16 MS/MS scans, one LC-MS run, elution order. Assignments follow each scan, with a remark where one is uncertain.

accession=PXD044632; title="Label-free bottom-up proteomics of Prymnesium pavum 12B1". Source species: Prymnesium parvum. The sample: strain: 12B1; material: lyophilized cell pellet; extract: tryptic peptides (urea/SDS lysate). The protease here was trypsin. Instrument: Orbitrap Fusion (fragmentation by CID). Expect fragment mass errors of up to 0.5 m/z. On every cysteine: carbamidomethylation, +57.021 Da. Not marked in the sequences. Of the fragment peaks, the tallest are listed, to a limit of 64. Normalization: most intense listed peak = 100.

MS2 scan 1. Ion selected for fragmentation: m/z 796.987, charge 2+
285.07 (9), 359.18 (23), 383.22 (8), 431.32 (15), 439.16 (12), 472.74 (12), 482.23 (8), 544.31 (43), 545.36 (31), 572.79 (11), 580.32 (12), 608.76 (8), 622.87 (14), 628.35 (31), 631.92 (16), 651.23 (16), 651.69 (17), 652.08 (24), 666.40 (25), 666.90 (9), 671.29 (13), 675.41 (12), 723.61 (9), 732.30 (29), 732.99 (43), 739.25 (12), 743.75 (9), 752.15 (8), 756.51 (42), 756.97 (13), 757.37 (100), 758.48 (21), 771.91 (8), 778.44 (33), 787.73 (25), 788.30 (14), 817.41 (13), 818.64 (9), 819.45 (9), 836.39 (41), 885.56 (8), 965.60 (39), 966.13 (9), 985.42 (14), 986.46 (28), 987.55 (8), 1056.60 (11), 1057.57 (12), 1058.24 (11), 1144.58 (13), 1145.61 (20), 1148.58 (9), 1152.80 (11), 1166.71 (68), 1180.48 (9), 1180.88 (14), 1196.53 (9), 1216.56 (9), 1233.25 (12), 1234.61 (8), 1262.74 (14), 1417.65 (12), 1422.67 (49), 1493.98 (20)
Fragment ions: 359.18 y(3), 482.23 a(5), 671.29 y(5), 787.73 precursor-H2O++, 986.46 y(7), 987.55 y(7) iso1, 1196.53 y(9), 1216.56 b(10)-H2O, 1234.61 b(10), 1422.67 y(11), 1493.98 y(12)
Suggested sequence: VALLLPEWRRALR
Confidence in the match: very low, 25%
Not ruled out: none in contention

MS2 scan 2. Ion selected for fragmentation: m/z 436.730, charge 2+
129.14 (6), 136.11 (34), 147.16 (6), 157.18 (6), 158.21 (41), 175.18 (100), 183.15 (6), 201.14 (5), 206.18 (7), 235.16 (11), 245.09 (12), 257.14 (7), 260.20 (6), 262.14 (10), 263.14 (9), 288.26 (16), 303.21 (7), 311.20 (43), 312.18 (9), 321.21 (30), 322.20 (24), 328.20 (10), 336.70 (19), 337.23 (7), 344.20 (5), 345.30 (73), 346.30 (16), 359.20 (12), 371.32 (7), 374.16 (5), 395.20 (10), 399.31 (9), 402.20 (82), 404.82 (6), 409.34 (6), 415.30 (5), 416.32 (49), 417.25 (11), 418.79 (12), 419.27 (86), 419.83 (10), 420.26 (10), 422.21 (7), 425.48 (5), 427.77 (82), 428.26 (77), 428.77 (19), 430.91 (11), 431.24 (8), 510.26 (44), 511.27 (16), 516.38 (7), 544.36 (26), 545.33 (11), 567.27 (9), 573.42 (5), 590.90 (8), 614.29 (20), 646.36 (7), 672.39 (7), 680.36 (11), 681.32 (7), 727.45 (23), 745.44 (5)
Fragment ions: 157.18 y(1)-H2O, 175.18 y(1), 183.15 b(2)-H2O, 201.14 b(2), 288.26 y(2), 311.20 b(3)-H2O, 328.20 y(3)-NH3, 336.70 y(6)++, 345.30 y(3), 399.31 y(4)-NH3, 416.32 y(4), 417.25 y(4) iso1, 427.77 precursor-H2O++, 510.26 b(5)-H2O, 544.36 y(5), 545.33 y(5) iso1, 567.27 b(6)-H2O, 672.39 y(6), 680.36 b(7)-H2O
Suggested sequence: EAQQAGLR
Confidence in the match: high, 95%
Not ruled out: none in contention
Bond coverage: 6 of 7
Stretches of unproven order: E1-A2

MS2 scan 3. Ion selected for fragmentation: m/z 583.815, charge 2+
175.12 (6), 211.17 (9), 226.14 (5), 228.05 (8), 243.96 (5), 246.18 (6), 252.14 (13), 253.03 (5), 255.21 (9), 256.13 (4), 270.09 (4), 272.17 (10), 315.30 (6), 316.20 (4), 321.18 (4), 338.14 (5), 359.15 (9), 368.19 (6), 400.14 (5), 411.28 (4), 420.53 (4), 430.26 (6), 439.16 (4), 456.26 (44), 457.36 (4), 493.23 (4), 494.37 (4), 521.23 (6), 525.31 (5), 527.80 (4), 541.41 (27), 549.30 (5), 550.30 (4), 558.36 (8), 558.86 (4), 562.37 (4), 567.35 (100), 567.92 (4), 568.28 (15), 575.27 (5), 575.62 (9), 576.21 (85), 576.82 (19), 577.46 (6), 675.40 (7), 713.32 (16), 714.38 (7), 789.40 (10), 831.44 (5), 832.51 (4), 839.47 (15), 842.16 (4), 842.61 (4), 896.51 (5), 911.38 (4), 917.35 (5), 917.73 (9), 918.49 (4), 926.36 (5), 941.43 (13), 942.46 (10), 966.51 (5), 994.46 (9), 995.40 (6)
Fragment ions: 175.12 y(1), 255.21 y(2)-NH3 or b(3)-NH3, 272.17 y(2) or b(3), 359.15 y(3), 430.26 y(4), 549.30 y(5)-H2O, 567.35 y(5), 575.62 precursor-NH3++, 966.51 y(10)
Suggested sequence: VTAGLASHASPR
Confidence in the match: very low, 35%
Not ruled out: none in contention

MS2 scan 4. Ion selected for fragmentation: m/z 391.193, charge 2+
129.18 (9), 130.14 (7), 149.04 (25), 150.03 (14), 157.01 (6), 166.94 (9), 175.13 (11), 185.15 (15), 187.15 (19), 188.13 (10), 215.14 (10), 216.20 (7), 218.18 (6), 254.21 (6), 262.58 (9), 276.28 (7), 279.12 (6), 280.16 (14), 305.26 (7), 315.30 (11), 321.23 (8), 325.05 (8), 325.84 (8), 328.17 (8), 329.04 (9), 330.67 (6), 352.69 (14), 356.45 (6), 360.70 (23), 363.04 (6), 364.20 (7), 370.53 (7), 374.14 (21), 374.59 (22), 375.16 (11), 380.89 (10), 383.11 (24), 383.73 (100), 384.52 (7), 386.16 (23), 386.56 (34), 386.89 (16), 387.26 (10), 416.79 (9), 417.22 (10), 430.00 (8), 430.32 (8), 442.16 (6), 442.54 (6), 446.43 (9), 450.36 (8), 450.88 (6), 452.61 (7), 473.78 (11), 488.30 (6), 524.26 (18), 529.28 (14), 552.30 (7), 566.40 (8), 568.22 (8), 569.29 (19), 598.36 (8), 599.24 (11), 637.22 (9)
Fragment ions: -
Suggested sequence: unassigned

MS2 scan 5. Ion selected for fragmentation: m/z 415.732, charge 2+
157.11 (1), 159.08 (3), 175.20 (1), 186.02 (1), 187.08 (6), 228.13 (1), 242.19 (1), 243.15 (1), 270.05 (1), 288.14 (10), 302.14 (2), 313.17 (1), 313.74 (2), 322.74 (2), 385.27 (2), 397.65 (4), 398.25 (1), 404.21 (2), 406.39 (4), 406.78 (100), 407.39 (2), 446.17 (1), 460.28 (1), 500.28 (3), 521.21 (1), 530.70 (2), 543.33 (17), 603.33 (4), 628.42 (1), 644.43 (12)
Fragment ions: 159.08 a(2), 187.08 b(2), 288.14 b(3), 322.74 y(6)++, 406.78 precursor-H2O++, 543.33 y(5), 644.43 y(6)
Suggested sequence: DATPVTVK
Confidence in the match: low, 60%
Not ruled out: none in contention

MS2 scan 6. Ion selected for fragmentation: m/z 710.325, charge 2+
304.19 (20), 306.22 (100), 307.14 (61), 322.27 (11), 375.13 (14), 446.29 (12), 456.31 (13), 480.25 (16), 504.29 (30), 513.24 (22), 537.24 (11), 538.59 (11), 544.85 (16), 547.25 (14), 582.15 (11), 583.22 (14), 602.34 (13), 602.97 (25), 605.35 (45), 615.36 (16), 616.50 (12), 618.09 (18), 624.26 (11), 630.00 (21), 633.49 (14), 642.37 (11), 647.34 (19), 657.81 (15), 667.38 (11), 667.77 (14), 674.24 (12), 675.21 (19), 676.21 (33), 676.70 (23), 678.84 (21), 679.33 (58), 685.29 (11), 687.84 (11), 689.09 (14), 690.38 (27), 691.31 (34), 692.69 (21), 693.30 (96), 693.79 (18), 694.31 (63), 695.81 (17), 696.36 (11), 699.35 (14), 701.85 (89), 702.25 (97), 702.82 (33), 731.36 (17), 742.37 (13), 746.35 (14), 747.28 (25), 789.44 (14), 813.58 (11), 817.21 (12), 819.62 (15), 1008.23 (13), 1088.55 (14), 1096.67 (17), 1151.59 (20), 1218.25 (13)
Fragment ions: -
Suggested sequence: unidentified

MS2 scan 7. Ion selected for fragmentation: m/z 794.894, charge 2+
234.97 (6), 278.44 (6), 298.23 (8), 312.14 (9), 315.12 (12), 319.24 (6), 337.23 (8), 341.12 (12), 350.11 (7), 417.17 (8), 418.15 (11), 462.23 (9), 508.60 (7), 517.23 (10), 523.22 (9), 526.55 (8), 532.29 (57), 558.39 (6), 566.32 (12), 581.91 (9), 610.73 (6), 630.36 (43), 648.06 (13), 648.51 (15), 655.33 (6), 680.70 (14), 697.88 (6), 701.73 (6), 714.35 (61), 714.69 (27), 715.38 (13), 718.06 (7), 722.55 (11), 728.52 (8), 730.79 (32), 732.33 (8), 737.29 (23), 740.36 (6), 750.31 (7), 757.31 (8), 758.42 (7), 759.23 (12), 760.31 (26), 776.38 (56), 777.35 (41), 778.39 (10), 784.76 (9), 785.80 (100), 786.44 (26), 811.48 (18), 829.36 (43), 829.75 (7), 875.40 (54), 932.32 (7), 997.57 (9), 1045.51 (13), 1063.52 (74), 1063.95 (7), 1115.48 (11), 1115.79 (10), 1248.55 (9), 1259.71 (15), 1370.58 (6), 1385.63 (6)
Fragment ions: -
Suggested sequence: unknown

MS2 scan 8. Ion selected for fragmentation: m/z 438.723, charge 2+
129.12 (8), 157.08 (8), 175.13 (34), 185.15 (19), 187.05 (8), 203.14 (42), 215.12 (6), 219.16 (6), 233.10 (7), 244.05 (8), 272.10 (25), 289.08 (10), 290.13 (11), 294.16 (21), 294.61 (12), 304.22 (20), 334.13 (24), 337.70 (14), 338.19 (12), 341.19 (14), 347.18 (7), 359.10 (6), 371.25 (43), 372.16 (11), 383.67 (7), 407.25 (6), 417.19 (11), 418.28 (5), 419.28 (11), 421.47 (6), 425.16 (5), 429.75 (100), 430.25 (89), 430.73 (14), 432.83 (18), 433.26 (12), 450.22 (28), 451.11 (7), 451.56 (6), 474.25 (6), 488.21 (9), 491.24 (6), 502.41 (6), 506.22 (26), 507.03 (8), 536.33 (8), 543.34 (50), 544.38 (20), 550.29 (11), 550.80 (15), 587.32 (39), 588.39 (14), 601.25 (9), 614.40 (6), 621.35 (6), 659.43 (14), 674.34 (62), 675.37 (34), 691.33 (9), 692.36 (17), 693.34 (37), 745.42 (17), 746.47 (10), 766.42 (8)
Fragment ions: 157.08 y(1)-H2O, 175.13 y(1) or a(2), 185.15 b(2)-H2O, 203.14 b(2), 334.13 b(3), 337.70 y(6)++, 371.25 y(3), 372.16 y(3) iso1, 407.25 a(4), 417.19 b(4)-H2O, 425.16 y(4)-NH3, 429.75 precursor-H2O++, 488.21 b(5)-H2O, 506.22 b(5), 507.03 b(5) iso1, 543.34 y(5), 544.38 y(5) iso1, 674.34 y(6), 675.37 y(6) iso1, 745.42 y(7), 746.47 y(7) iso1
Suggested sequence: MAMTAPVR
Confidence in the match: moderate, 80%
Not ruled out: none in contention

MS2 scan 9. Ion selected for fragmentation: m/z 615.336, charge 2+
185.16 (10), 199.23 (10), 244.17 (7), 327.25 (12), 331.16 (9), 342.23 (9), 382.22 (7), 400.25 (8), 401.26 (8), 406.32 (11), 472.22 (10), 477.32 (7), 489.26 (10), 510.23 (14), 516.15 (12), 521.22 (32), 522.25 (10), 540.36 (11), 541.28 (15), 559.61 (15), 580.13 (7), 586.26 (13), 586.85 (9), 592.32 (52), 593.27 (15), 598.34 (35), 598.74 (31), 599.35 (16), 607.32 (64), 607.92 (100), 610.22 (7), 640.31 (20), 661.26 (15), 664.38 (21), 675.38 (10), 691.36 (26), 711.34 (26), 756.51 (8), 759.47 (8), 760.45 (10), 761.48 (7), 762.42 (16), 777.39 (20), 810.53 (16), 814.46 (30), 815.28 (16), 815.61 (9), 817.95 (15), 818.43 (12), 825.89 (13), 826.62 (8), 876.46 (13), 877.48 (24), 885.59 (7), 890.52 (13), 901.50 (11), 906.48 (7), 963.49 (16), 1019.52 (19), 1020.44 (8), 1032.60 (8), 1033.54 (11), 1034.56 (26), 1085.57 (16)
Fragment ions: -
Suggested sequence: unidentified

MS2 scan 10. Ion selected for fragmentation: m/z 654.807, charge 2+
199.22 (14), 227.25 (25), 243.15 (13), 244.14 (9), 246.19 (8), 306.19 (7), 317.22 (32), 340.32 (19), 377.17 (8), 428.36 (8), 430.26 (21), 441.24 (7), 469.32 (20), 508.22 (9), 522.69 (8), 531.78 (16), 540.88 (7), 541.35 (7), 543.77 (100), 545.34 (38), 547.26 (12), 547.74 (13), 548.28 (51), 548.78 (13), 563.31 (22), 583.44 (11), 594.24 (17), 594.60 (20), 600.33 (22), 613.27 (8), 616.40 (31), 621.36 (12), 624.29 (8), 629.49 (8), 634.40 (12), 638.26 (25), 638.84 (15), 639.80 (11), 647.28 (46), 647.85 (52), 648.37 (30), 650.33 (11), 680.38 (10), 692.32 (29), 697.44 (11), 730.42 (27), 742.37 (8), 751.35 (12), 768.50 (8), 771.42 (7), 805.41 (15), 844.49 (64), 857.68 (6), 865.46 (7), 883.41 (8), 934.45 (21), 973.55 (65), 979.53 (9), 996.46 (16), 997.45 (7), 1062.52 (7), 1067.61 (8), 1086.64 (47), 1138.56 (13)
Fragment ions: -
Suggested sequence: no peptide assigned

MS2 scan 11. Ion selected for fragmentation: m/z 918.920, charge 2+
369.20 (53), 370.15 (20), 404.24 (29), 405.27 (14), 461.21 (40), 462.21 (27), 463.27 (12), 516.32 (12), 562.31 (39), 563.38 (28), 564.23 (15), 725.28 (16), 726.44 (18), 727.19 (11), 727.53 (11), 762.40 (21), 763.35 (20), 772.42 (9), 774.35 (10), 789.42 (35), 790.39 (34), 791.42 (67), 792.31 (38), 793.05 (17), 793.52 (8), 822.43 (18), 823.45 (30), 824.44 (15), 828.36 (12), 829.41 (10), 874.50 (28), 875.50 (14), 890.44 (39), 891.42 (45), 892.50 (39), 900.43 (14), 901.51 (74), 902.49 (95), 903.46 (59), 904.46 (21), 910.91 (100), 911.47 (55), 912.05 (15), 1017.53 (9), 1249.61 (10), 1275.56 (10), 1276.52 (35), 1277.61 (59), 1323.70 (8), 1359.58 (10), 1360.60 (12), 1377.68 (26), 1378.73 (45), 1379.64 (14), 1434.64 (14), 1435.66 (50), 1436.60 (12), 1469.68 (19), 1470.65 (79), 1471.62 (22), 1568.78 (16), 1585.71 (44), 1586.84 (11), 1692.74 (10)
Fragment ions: -
Suggested sequence: no peptide assigned

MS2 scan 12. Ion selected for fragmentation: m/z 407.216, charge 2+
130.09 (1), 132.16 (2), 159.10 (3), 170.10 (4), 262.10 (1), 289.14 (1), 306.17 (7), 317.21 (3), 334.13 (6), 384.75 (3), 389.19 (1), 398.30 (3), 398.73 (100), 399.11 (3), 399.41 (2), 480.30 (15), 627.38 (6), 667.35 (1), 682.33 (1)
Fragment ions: -
Suggested sequence: not identified

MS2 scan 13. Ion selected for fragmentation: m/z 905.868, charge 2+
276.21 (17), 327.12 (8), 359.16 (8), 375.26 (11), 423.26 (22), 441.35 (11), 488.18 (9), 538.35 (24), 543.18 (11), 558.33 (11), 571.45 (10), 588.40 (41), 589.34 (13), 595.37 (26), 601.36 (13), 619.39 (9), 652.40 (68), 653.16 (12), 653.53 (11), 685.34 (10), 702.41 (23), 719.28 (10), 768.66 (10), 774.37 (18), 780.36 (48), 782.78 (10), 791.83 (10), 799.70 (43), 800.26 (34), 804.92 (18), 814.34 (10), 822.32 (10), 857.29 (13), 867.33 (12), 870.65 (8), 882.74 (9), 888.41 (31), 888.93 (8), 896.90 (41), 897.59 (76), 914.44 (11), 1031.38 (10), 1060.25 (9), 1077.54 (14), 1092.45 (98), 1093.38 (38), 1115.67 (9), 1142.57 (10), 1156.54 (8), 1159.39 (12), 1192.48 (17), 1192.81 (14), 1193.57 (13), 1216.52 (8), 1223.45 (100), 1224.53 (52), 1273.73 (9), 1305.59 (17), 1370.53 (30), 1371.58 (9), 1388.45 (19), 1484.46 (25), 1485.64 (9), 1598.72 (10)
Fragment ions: -
Suggested sequence: not identified

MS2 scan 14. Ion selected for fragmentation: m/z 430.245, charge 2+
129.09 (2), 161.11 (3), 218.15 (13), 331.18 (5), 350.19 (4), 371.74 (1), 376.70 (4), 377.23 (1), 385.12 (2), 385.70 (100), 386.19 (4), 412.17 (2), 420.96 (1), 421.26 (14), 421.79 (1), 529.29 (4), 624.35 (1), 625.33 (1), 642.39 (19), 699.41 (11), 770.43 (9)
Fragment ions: 218.15 y(2), 331.18 y(3), 386.19 a(4), 421.26 precursor-H2O++, 529.29 b(5), 624.35 b(6)-H2O, 642.39 b(6)
Suggested sequence: QLTADLAK
Confidence in the match: very low, 35%
Not ruled out: DGVAVSLAK (very low, 10%)
Another sequence also explains some of the peaks.

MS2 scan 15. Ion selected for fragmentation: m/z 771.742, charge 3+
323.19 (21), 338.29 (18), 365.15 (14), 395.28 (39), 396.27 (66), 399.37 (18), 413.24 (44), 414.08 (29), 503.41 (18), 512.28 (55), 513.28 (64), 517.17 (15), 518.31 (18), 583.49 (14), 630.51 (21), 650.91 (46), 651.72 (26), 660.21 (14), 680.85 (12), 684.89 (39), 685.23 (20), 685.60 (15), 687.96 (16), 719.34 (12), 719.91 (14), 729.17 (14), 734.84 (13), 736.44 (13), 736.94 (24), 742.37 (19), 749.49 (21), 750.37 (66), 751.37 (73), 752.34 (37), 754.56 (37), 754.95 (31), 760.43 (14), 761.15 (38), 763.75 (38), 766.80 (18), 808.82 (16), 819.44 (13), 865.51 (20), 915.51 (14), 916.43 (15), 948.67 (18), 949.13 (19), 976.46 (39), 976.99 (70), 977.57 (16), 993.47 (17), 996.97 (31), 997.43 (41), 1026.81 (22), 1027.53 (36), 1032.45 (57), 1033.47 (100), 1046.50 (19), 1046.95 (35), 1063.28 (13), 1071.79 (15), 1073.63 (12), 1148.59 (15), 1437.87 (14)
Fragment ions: -
Suggested sequence: no peptide assigned

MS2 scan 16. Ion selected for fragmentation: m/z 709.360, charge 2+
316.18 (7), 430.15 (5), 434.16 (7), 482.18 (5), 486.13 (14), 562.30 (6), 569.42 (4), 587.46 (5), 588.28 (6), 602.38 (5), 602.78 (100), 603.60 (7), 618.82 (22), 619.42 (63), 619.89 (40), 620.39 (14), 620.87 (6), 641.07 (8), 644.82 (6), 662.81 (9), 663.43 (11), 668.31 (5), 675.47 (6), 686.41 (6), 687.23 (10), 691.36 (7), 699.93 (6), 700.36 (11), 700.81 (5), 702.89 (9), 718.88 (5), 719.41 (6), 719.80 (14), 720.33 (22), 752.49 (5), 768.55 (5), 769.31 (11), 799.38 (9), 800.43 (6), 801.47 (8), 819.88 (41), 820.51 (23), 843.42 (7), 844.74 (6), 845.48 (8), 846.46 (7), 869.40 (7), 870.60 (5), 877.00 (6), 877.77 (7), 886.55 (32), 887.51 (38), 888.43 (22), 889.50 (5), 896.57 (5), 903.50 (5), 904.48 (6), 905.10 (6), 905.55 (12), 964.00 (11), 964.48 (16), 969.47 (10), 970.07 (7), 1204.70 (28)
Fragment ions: -
Suggested sequence: unknown